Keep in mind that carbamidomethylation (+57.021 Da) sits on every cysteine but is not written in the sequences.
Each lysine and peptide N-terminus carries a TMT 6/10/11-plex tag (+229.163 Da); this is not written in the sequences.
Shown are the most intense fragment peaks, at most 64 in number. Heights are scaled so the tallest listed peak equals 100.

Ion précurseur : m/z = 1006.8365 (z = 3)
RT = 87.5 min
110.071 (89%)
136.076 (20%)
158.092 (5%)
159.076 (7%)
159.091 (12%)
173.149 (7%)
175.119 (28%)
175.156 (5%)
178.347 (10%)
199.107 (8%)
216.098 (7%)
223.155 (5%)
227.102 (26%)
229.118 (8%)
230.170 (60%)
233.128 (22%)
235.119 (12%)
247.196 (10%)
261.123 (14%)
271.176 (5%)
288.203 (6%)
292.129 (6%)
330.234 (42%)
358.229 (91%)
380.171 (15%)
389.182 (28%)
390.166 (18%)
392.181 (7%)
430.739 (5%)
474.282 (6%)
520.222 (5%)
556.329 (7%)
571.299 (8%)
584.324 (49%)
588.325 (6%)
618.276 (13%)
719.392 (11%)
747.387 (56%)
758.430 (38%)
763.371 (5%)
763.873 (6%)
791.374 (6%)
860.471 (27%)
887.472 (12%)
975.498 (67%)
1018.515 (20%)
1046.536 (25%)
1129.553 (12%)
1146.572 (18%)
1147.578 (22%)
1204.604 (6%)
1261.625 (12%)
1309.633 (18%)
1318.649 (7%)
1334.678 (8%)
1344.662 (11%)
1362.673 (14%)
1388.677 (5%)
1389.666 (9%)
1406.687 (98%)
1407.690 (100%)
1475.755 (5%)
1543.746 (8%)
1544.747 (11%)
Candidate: QPEYLDATGGTLHPYQMEGLNWLR
Probability: 0.99
Modifications: only the fixed ones; Formula: C133[13C]4H205N34[15N]O40S; Share of listed intensity explained: 94%; Backbone bonds with an ion: 21 of 23; Measured neutral mass: 3017.488 Da; Order not fixed by the main ion series: P2-E3, G19-L20
Fragment annotation: {"y11 iso1": 1407.69, "y11": 1406.69, "b1": 358.23, "Imm-H": 110.07, "b6": 975.50, "intact tag": 230.17, "b4": 747.39, "b3": 584.32, "a1": 330.23, "y6": 758.43, "y1": 175.12, "internal-PYQ": 389.18, "b5": 860.47, "internal-PE": 227.10, "b7": 1046.54, "internal-PY-CO": 233.13, "b8": 1147.58, "Imm-Y": 136.08, "y8": 1018.52, "y9": 1146.57, "internal-PEY": 390.17, "y10": 1309.63, "b11": 1362.67, "internal-PY": 261.12, "internal-PEYLD": 618.28, "internal-HP": 235.12, "b10": 1261.63, "y7": 887.47, "Imm-W": 159.09, "a4": 719.39, "y12 iso1": 1544.75, "b11-H2O": 1344.66, "y11-NH3": 1389.67, "y4-NH3": 571.30, "internal-PE-CO": 199.11, "internal-LD": 229.12, "y12": 1543.75, "a11": 1334.68, "internal-TGG": 216.10, "a3": 556.33, "internal-TG": 159.08, "internal-YLD": 392.18, "y3": 474.28, "y12-H2O^2 iso1": 763.87, "b9": 1204.60, "y4": 588.33, "y2": 288.20, "internal-YQ": 292.13, "b12": 1475.76, "y12-H2O^2": 763.37, "y1-NH3": 158.09, "y2-NH3": 271.18, "internal-PYQM": 520.22, "y11-H2O": 1388.68}

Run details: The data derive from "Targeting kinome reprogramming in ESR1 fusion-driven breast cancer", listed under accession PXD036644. Species listed for the study: Homo sapiens and Mus musculus. Sample details: material: patient-derived xenograft tumor; clinical group: ER-positive breast cancer; fraction: 05. Digest: trypsin. Peptides were fragmented with HCD and the spectra were recorded on LTQ Orbitrap.